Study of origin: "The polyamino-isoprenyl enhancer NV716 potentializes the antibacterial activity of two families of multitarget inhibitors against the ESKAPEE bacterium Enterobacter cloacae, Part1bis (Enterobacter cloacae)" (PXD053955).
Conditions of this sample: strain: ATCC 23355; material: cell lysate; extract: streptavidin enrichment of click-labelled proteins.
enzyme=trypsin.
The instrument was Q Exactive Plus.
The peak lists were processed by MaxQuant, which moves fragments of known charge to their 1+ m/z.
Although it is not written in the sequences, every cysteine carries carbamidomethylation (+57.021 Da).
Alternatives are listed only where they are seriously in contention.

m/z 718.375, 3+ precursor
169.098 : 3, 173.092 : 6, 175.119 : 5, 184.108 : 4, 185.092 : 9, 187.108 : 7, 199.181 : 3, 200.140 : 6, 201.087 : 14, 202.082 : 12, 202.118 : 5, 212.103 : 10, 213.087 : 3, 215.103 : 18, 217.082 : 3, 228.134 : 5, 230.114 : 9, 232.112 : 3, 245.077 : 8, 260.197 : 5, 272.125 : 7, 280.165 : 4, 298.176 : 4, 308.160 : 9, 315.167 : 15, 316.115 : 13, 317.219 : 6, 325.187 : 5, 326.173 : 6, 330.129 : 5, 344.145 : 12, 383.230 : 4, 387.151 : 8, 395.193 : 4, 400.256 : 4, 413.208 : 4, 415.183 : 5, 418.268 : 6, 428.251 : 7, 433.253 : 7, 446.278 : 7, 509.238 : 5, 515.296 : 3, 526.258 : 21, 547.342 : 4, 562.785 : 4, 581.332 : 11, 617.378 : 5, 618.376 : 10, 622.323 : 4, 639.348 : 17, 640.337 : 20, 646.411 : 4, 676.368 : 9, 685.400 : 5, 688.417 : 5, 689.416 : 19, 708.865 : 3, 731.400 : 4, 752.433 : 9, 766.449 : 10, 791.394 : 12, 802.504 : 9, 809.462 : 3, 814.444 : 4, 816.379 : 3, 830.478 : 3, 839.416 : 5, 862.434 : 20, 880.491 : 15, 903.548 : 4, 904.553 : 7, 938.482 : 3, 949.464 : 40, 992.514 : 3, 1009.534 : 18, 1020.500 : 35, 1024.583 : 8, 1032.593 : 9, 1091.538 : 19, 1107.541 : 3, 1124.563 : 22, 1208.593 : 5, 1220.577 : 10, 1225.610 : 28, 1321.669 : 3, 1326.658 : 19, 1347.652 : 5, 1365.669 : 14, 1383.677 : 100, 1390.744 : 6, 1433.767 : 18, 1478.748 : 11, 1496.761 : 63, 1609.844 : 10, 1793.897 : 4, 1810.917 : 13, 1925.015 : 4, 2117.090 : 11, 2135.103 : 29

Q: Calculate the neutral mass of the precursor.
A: Result 2152.103 Da; calc: (m/z − 1.00728) × 3.

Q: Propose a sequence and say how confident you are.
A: QTISNIIGTTDENGKYTGLK
Conf.: very strong

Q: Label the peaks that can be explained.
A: internal NI-CO (200.140), internal SN (202.082), a2 (202.118), b2-H2O (212.103), b2-NH3 (213.087), internal TD (217.082), internal NI (228.134), b2 (230.114), internal DE (245.077), y2 (260.197), internal ISN (315.167), y3 (317.219), b3-H2O (325.187), b3-NH3 (326.173), y4-H2O (400.256), b4-NH3 (413.208), y4 (418.268), internal ISNI (428.251), b5-H2O (526.258), y10++ (562.785), y5 (581.332), b6-H2O (639.348), b6-NH3 (640.337), b7-H2O (752.433), y7 (766.449), y8 (880.491), y9-NH3 (992.514), y9 (1009.534), y10-NH3 (1107.541), y10 (1124.563), y11-NH3 (1208.593), y11 (1225.610), y12 (1326.658), y13-H2O (1365.669), y13 (1383.677), y14-H2O (1478.748), y14 (1496.761), y15 (1609.844), y17-NH3 (1793.897), y17 (1810.917)

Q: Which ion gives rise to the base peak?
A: m/z 1383.677 is due to y13, that is, the last 13 residues (GTTDENGKYTGLK), charge 1+.

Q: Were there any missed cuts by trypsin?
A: Missed sites: 1, after K15.

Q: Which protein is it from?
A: Phage tail sheath protein (HWQ14_08380, A0A7H8UCX9), residues 102 to 121.

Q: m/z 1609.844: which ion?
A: The signal at m/z 1609.844 is annotated y15: the last 15 residues (IIGTTDENGKYTGLK), charge 1+.